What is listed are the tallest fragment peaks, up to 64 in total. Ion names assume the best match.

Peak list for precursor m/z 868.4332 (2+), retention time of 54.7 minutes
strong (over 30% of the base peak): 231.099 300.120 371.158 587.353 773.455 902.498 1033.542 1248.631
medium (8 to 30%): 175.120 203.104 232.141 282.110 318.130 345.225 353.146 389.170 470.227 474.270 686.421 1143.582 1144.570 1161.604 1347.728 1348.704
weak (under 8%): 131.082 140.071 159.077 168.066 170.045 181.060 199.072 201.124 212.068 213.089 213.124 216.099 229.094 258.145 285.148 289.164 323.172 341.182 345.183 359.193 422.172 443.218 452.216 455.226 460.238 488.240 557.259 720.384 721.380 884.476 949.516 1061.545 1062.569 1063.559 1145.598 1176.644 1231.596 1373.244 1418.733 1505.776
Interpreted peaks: {"y11": 1248.631, "y9": 1033.542, "y8": 902.498, "y7": 773.455, "b4-H2O": 371.158, "b2": 231.099, "y5": 587.353, "b3-H2O": 300.120, "y3": 345.225, "y4": 474.270, "y2": 232.141, "a2": 203.104, "y10": 1161.604, "b3": 318.130, "b4": 389.170, "b5-H2O": 470.227, "y1": 175.120, "y10-NH3": 1144.570, "y6": 686.421, "y10-H2O": 1143.582, "y13": 1418.733, "b5": 488.240, "int. SA": 159.077, "int. SAV": 258.145, "y14": 1505.776, "int. SQ": 216.099, "y11-NH3": 1231.596, "y8-H2O": 884.476, "b2-H2O": 213.089, "int. SA-CO": 131.082, "b6-H2O": 557.259}
Possible peptides: {"TESAVSQMQ[Deamidated]SVIELGR": "firm, 99%"}
Chemical formula: C71H122N20O28S; Monoisotopic mass: 1734.8458 Da; Precursor mass error: +3.5 ppm; Explained intensity: 82%; Bond coverage: 14 of 15; Protein's organism: Homo sapiens; Order not fixed by the main ion series: T1-E2

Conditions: Organism of origin: Homo sapiens. The digest was prepared with trypsin. Fragmentation by HCD.